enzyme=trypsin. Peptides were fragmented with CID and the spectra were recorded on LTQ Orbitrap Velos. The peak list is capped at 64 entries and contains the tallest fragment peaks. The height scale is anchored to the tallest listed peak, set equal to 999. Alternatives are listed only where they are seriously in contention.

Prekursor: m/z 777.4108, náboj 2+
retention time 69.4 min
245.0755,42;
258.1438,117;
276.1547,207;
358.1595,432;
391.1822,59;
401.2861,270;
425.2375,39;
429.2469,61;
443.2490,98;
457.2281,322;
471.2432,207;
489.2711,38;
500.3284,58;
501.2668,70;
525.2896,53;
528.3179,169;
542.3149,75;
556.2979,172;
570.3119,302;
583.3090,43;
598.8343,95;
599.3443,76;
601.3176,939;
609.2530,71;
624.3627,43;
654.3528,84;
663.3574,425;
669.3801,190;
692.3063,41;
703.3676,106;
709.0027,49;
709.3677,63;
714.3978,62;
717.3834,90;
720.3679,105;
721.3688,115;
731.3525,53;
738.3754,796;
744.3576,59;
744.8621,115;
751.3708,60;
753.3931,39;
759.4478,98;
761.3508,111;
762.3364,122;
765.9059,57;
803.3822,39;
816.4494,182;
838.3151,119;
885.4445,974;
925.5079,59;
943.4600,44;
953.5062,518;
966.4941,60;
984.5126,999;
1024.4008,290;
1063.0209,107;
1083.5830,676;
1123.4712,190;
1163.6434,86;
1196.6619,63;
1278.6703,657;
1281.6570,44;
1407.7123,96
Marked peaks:
984.5126	y8
885.4445	y7
601.3176	y5
738.3754	y6
1083.5830	y9
1278.6703	b11
953.5062	b8
358.1595	b3
663.3574	y11(2+)
457.2281	internal-DEIV
570.3119	b5
276.1547	y2
471.2432	b4
669.3801	b6
816.4494	b7
258.1438	y2-H2O
720.3679	y6-H2O
443.2490	a4
1407.7123	b12
598.8343	y10(2+)
1163.6434	b10
654.3528	y11-H2O(2+)
542.3149	a5
1196.6619	y10
966.4941	y8-H2O
391.1822	y3
925.5079	a8
583.3090	y5-H2O
245.0755	internal-DE
Match: IDEIVVFHPLDEK 0.99
Modified residues: none
Calculated monoisotopic mass: 1552.8137 Da
Share of listed intensity explained: 74%
Bond coverage: 10 of 12